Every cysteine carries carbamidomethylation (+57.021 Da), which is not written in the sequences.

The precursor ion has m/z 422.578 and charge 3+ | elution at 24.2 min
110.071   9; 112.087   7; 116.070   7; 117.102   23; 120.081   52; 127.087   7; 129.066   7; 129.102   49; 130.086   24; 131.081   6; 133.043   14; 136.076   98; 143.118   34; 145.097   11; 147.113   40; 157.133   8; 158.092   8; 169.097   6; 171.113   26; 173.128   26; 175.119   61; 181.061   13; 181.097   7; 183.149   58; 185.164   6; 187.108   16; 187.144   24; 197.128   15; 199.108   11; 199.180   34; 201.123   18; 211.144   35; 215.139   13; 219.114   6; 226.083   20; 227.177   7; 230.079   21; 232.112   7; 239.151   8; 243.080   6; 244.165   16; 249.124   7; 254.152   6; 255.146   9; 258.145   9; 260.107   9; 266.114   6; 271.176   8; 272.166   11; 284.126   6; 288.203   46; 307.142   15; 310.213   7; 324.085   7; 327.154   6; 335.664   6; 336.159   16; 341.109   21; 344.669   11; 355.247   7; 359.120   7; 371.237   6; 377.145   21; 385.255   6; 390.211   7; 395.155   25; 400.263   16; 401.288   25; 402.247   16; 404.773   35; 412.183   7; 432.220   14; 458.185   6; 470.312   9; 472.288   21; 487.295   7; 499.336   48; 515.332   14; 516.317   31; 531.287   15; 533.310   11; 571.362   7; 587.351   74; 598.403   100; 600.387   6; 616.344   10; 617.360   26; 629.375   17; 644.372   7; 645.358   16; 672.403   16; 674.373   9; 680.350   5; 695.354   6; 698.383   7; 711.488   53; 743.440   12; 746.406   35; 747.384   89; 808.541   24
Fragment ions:
147.113,y1
244.165,y2
400.263,y3
499.336,y4
598.403,y5
711.488,y6
808.541,y7
404.773,y7²⁺
359.120,b3
458.185,b4
129.102,y1-H2O
130.086,y1-NH3
226.083,b2-H2O
341.109,b3-H2O
310.213,internal VPL
355.247,internal VVR
112.087,imm(R-NH3)
Candidate peptides: {"ENDVPLVVRPK": "firm"}
Formula: C56H96N16O17 | Intensity explained: 25% | Backbone bonds with an ion: 8 of 10 | Neutral mass: 1264.712 Da | Residues the ladder does not order: E1-D3

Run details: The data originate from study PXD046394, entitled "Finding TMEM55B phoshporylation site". Organism of origin: Homo sapiens. Sample details: strain: U2OS; material: cells; genotype: TMEM55B wild type-GFP expression (adenovirus); extract: GFP pull-down, gel band, chymotrypsin digest. Measured on Orbitrap Fusion Lumos (HCD).